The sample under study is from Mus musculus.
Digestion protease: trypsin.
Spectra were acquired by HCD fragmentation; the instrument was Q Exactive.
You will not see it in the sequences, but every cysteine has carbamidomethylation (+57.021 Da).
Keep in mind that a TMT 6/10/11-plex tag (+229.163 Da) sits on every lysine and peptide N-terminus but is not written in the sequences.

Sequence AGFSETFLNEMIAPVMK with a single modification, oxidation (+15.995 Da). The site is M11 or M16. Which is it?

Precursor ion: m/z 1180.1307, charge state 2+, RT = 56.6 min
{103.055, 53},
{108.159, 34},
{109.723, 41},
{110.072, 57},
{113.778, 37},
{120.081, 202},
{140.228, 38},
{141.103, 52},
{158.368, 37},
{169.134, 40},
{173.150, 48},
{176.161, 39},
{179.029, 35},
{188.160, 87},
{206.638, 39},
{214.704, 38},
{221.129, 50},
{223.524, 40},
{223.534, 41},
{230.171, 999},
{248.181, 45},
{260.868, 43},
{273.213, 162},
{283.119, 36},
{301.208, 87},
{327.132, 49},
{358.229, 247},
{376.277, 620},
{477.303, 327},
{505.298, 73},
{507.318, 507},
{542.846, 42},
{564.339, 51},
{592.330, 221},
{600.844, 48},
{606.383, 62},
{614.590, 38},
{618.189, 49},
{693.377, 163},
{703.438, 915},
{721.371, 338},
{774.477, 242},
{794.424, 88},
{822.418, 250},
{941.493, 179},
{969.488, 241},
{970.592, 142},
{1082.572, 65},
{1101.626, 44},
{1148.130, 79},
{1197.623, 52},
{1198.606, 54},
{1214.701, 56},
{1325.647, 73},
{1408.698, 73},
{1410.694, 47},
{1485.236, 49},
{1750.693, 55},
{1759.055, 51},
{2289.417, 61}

Take y2+ at 507.318, y4+ at 703.438 and y5+ at 774.477: this evidence fits M11 and not M16. The peptide is AGFSETFLNEM(+15.99)IAPVMK; the site is M11.

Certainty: 0.99
Peak labels: 230.171 cleaved tag, 703.438 y4+, 376.277 y1+, 507.318 y2+, 721.371 b5+, 477.303 a3+, 822.418 b6+, 358.229 b2+, 774.477 y5+, 969.488 b7+, 592.330 b4+, 120.081 immonium F, 941.493 a7+, 693.377 a5+, 273.213 a1+, 970.592 y7-CH4SO+, 794.424 a6+, 301.208 b1+, 1148.130 precursor-CH4SO++, 505.298 b3+, 1408.698 b11-CH4SO+, 1325.647 b10+, 1082.572 b8+, 606.383 y3+, 564.339 a4+